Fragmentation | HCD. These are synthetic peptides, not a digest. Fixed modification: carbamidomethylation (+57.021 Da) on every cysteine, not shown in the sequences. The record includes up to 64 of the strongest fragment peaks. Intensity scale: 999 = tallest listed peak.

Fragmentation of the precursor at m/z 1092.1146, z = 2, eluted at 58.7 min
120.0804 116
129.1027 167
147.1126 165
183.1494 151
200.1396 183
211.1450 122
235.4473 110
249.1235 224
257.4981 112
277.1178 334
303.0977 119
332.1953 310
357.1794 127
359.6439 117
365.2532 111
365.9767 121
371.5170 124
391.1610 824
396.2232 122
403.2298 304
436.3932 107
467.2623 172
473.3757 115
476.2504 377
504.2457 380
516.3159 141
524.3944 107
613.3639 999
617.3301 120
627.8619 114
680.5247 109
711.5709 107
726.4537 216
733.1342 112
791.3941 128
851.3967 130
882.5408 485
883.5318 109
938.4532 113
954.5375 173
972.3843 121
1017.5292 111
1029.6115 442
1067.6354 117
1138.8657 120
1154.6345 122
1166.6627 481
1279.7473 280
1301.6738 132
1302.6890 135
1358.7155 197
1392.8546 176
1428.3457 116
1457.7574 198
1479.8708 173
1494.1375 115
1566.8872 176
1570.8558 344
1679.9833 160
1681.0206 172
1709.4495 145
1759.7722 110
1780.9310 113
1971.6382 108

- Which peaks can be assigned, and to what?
  120.0804 Imm-F
129.1027 y(1)-H2O
147.1126 y(1)
183.1494 internal LP-CO
200.1396 y(2)-H2O
211.1450 internal LP
249.1235 a(2)
277.1178 b(2)
332.1953 y(3)
357.1794 internal ENI
391.1610 b(3)
396.2232 internal PLAN
403.2298 y(4)
467.2623 internal PLANA
476.2504 a(4)
504.2457 b(4)
516.3159 y(5)
613.3639 y(6)
617.3301 b(5)
726.4537 y(7)
791.3941 b(7)
882.5408 y(9)
1029.6115 y(10)
1154.6345 b(10)
1166.6627 y(11)
1279.7473 y(12)
1301.6738 b(11)
1358.7155 b(12)
1392.8546 y(13)
1457.7574 b(13)
1479.8708 y(14)
1566.8872 y(15)
1570.8558 b(14)
1679.9833 y(16)

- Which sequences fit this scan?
  FENILSSILHFGVLPLANAK
Chance of being right: 0.99

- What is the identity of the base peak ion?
  That peak, m/z 613.3639, is y(6): the last 6 residues (PLANAK), charge 1+.